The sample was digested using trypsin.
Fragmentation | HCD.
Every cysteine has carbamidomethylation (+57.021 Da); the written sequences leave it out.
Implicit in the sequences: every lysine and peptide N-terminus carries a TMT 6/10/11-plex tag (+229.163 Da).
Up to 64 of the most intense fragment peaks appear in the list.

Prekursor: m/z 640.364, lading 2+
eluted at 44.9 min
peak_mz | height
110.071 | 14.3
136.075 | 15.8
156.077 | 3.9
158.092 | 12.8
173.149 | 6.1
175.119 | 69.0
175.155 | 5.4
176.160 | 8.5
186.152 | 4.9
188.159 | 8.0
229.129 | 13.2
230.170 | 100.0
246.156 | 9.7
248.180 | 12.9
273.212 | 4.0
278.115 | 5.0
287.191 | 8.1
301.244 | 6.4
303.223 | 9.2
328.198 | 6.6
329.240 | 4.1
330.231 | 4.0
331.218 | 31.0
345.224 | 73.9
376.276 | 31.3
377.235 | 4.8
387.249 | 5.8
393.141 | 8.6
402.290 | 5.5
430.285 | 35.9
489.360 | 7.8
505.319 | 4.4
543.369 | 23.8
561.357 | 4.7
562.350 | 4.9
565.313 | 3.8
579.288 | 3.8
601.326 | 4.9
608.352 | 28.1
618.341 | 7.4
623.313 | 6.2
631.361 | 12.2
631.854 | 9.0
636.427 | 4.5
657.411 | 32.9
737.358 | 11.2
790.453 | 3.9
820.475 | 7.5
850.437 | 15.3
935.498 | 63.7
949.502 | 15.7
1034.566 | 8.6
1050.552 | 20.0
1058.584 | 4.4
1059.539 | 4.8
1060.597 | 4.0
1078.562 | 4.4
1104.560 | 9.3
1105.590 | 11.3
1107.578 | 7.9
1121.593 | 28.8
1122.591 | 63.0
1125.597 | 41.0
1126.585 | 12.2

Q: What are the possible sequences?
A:
  TVINYDVAR, very high

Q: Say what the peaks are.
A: intact tag 230.170, y3 345.224, y1 175.119, b6 935.498, b2 430.285, b4 657.411, b1 331.218, b3 543.369, immonium Y 136.075, y8 949.502, y7 850.437, y2-NH3 229.129, y1-NH3 158.092, parent-H2O^2 631.361, b8 1105.590, y6 737.358, y2 246.156, a1 303.223, parent-NH3^2 631.854, b7 1034.566, int(NYD) 393.141, b5 820.475, y3-NH3 328.198, y5 623.313, a2 402.290, int(NY) 278.115

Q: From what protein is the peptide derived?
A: ATP-dependent RNA helicase DDX42 (DDX42, Q86XP3, Homo sapiens), residues 569 to 577; it is shared, with other genes numbering 1.

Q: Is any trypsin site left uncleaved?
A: Zero.